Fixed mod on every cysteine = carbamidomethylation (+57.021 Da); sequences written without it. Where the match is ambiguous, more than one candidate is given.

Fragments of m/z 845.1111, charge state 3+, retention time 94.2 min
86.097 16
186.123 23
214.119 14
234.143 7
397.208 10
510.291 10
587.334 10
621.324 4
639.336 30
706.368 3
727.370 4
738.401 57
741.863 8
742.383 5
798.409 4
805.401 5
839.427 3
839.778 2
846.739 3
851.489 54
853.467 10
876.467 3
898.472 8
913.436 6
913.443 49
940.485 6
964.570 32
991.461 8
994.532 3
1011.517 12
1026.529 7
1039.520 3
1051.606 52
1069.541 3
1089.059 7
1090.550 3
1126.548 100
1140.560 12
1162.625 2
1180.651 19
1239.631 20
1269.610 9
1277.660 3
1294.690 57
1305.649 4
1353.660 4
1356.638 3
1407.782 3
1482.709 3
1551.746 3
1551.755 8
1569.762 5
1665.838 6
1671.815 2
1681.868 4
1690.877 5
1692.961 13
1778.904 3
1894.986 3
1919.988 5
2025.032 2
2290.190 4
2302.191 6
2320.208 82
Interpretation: NVPARSDLSADINESLIVELYSK (confidence 0.99)
Mods: none; Theoretical neutral mass: 2532.3071 Da; Protein match: Small ribosomal subunit protein uS4 (rpsD, Q3K611); Protein positions: 184-206; Neutral mass: 2532.311 Da; Stretches of unproven order: N1-V2, P3-L8, S22-K23
Peak assignments: imm. L/I (86.097); a2 (186.123); b2 (214.119); y2 (234.143); y3 (397.208); y4 (510.291); y5-H2O (621.324); y5 (639.336); y6 (738.401); b14(2+) (741.863); precursor-NH3(3+) (839.427); y7 (851.489); b8 (853.467); b17(2+) (898.472); b9 (940.485); y8 (964.570); b10 (1011.517); y9 (1051.606); b11 (1126.548); y10-H2O (1162.625); y10 (1180.651); b12 (1239.631); y11-NH3 (1277.660); y11 (1294.690); b13 (1353.660); y12 (1407.782); b14 (1482.709); b15-H2O (1551.746); b15 (1569.762); b16-NH3 (1665.838); b17-NH3 (1778.904); b18 (1894.986); y21-H2O (2302.191); y21 (2320.208)

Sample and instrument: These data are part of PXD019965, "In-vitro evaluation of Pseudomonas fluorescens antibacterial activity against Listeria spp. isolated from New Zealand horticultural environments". The sample material stems from Pseudomonas fluorescens. Experimental condition: material: cells; medium: BHI broth; time: 24 h growth; extract: whole-cell lysate, tryptic digest. The digestion used trypsin. Spectra from TripleTOF 6600.